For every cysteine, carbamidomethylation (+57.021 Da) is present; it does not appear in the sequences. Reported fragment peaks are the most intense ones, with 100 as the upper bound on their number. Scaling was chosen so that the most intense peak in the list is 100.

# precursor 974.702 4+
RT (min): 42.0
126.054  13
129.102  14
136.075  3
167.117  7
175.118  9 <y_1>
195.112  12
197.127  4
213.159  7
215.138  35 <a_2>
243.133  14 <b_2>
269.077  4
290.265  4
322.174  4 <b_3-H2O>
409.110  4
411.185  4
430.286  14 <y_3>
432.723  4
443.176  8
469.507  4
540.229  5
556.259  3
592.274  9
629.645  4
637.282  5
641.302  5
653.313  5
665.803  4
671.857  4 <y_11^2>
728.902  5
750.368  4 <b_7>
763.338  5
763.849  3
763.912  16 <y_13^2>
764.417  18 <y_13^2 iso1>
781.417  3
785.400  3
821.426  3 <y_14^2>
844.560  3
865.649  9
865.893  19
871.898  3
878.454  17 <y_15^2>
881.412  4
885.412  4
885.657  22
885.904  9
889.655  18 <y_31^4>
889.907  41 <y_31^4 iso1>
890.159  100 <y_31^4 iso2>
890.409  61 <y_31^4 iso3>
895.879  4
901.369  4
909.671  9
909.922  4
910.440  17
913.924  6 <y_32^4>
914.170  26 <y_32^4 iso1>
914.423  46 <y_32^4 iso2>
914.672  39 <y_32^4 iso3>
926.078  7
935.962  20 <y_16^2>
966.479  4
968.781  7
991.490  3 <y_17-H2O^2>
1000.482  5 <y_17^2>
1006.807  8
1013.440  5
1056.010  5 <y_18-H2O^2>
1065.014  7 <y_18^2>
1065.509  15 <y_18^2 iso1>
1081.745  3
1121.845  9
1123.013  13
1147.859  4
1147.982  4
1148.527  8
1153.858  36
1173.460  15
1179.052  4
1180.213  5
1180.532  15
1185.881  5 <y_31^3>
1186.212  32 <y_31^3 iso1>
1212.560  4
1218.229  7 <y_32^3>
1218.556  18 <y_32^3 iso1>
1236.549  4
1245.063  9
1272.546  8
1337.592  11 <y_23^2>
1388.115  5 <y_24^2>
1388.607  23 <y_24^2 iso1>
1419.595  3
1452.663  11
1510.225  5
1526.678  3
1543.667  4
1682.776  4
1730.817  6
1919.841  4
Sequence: ELPPPSEEIKTGEDEDEEDNDALLKENESPDVRR selected as M+1, 0.90
Mods: none | Calculated monoisotopic mass: 3893.7927 Da | Species: Homo sapiens | Measured neutral mass: 3894.779 Da (M+1 peak)

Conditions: Organism of origin: Homo sapiens. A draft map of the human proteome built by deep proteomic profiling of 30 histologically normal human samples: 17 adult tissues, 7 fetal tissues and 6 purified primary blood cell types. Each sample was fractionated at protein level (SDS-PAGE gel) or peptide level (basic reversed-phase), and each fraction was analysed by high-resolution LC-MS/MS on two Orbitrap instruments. Sample details: clinical group: histologically normal; time: fetal; material: liver; extract: basic reversed-phase peptide fractionation; method: basic reversed-phase fractionation, LTQ Orbitrap Elite; fraction: 02. Protease used: trypsin. Ions fragmented via HCD.